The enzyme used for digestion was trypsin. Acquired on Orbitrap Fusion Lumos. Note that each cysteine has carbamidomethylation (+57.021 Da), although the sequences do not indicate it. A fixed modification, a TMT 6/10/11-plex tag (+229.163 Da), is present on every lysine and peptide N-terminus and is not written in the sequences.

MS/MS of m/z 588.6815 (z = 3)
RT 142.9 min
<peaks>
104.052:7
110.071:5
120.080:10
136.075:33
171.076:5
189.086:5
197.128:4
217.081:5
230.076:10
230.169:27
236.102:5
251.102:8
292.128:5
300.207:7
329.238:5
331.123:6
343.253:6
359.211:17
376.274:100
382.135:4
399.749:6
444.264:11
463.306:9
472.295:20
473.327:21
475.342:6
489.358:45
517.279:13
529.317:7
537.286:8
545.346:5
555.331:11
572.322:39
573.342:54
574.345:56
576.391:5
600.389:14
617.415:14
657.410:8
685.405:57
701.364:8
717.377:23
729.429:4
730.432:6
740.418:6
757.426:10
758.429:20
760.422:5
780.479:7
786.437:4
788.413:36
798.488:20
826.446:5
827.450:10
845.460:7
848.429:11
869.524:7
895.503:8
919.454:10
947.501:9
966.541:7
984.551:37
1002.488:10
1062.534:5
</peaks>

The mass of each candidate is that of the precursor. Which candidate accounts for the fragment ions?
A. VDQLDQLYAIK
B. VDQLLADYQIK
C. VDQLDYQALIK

Best fit: B
Matched fragment ions of the b and y series: 6 for A, 13 for B and 6 for C.

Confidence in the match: 0.99
Identified fragments: {"imm. Y": 136.075, "cleaved tag": 230.169, "int(YQ)": 292.128, "b1": 329.238, "y1": 376.274, "b2": 444.264, "y2": 489.358, "b3": 572.322, "y3-NH3": 600.389, "y3": 617.415, "a4": 657.410, "b4": 685.405, "y4": 780.479, "b5": 798.488, "b6": 869.524, "y5": 895.503, "y6": 966.541, "b7": 984.551}